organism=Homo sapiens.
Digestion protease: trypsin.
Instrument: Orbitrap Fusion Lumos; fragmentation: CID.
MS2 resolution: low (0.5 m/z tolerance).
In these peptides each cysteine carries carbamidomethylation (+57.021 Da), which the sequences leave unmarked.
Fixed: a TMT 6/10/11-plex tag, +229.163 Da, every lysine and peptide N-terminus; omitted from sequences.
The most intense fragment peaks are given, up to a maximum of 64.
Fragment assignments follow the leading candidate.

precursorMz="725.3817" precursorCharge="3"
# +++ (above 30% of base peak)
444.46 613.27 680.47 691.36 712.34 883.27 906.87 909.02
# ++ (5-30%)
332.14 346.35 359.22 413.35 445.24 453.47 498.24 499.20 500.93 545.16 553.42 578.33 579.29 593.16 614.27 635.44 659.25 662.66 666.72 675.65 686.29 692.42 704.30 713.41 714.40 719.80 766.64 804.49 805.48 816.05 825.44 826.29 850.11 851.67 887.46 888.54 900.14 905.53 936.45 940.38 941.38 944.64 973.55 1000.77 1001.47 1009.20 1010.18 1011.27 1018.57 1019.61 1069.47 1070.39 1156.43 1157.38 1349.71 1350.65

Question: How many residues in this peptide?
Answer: Residue count: 17.

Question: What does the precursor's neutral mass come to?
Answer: The neutral mass is 2173.123 Da, from (m/z − 1.00728) × 3.

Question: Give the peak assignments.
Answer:
y4: 498.24
y5 +D: 613.27
y6 +V: 712.34
y7 +I: 825.44
y7²⁺: 413.35
y8 +D: 940.38
y9 +E: 1069.47
y10 +S: 1156.43
y11²⁺ +L: 635.44
y12²⁺ +T: 686.29
y16²⁺: 944.64
b3 +GQY: 578.33
b4 +I: 691.36
b4²⁺: 346.35
b5 +L: 804.49
b6 +T: 905.53
b6²⁺: 453.47
b7 +L: 1018.57
b8²⁺ +S: 553.42
b10 +ED: 1349.71
b10²⁺: 675.65
b16²⁺: 1000.77
b6-H2O: 887.46
b6-NH3: 888.54
y4+i: 499.20
y5+i: 614.27
b4+i: 692.42
b5+i: 805.48
y7+i: 826.29
b7+i: 1019.61

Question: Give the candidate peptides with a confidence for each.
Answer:
* GQYILTLSEDIVDGHER, 99%

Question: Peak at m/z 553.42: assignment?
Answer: m/z: 553.42 | Ion: b8²⁺ | Description: the first 8 residues (GQYILTLS), charge 2+

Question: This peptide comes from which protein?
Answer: Histone acetyltransferase KAT5 (KAT5, Q92993), residues 470 to 486.

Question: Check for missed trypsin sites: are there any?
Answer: No, none.

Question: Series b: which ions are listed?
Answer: b3, b4, b5, b6, b7, b8, b10 and b16.